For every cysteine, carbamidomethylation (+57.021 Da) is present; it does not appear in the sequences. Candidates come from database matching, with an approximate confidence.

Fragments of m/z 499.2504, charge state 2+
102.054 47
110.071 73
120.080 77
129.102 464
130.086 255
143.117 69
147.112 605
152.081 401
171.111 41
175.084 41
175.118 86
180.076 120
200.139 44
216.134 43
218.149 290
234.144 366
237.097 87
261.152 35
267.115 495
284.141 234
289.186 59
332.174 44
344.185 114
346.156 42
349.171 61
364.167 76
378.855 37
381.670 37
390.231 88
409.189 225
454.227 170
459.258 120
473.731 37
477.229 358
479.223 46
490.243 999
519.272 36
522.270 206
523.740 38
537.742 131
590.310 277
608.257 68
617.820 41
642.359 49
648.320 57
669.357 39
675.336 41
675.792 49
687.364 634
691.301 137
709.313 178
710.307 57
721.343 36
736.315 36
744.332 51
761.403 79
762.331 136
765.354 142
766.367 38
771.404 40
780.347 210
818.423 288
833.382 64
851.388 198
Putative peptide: [+42.0106]-HGLEETAAK - 99%
Modifications: acetylation on the N-terminus | Monoisotopic mass: 996.4876 Da | Intensity explained: 54% | Bond coverage: 8 of 8 | Species: Homo sapiens | Precursor neutral mass: 996.486 Da
Fragment annotation: 147.112 [y1] | 218.149 [y2] | 289.186 [y3] | 390.231 [y4] | 519.272 [y5] | 648.320 [y6] | 761.403 [y7] | 818.423 [y8] | 180.076 [b1] | 237.097 [b2] | 479.223 [b4] | 608.257 [b5] | 709.313 [b6] | 780.347 [b7] | 851.388 [b8] | 129.102 [y1-H2O] | 130.086 [y1-NH3] | 200.139 [y2-H2O] | 332.174 [b3-H2O] | 691.301 [b6-H2O] | 346.156 [b6-H2O(2+)] | 762.331 [b7-H2O] | 381.670 [b7-H2O(2+)] | 833.382 [b8-H2O] | 152.081 [a1] | 490.243 [p-H2O(2+)] | 143.117 [GL-CO internal] | 171.111 [GL internal] | 102.054 [imm. E] | 110.071 [imm. H]

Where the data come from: The sample is from Homo sapiens. Proteins were digested with trypsin. Peptide fragmentation: HCD.